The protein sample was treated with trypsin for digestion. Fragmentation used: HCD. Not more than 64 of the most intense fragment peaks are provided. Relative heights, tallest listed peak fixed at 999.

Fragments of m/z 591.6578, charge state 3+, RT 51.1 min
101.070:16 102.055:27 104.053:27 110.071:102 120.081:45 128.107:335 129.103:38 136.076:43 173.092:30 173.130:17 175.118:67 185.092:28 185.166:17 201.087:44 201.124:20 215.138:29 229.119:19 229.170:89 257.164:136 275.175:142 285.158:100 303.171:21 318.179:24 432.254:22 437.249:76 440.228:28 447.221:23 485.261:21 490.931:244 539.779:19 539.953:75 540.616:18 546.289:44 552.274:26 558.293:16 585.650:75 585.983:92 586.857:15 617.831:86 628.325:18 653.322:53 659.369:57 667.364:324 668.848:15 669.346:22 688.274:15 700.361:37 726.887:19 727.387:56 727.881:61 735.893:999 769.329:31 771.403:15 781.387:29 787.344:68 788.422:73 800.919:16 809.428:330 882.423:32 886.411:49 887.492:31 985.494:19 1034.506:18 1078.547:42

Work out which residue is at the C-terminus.
R = arginine.

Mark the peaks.
175.118 y1+ +R, 437.249 y3+ +VY, 552.274 y4+ +D, 653.322 y5+ +T, 781.387 y6+ +Q, 882.423 y7+ +T, 1078.547 y9+ +PV, 539.779 y9++, 617.831 y10++ +R, 667.364 y11++ +V, 735.893 y12++ +H, 490.931 y12+++, 809.428 y13++ +F, 539.953 y13+++, 303.171 b2+ +(+42.01)-LF, 440.228 b3+ +H, 668.848 b11++, 726.887 y12-H2O++, 727.387 y12-NH3++, 800.919 y13-NH3++, 285.158 b2-H2O+, 128.107 a1+, 275.175 a2+, 585.650 precursor-H2O+++, 585.983 precursor-NH3+++, 173.130 int(VT-CO), 201.124 int(VT), 101.070 imm Q, 110.071 imm H, 120.081 imm F, 136.076 imm Y, 669.346 b11++ isotope

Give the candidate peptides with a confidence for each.
#1 (+42.01)-LFHVRPVTQTDVYR, 90%